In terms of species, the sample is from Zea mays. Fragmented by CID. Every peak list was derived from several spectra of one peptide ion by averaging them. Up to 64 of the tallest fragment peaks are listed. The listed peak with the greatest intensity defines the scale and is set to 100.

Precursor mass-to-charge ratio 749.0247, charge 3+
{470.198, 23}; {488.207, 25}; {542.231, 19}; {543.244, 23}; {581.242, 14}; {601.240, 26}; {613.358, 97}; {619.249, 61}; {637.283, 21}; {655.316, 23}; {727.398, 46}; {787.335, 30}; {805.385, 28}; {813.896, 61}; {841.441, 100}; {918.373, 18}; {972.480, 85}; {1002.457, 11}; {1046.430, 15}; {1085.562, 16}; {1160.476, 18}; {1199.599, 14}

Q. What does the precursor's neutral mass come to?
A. Result 2244.052 Da; calc: (m/z − 1.00728) × 3.

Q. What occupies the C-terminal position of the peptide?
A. Arginine (R)

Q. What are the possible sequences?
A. EIMNMPAMQNLMNNPDLIR
Match probability: 99%

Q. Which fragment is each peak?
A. 613.358 = y5, 727.398 = y6, 841.441 = y7, 972.480 = y8, 1085.562 = y9, 1199.599 = y10, 813.896 = y14++, 488.207 = b4, 619.249 = b5, 787.335 = b7, 918.373 = b8, 1046.430 = b9, 1160.476 = b10, 805.385 = y14-NH3++, 470.198 = b4-H2O, 601.240 = b5-H2O, 542.231 = int PAMQN, 655.316 = int PAMQNL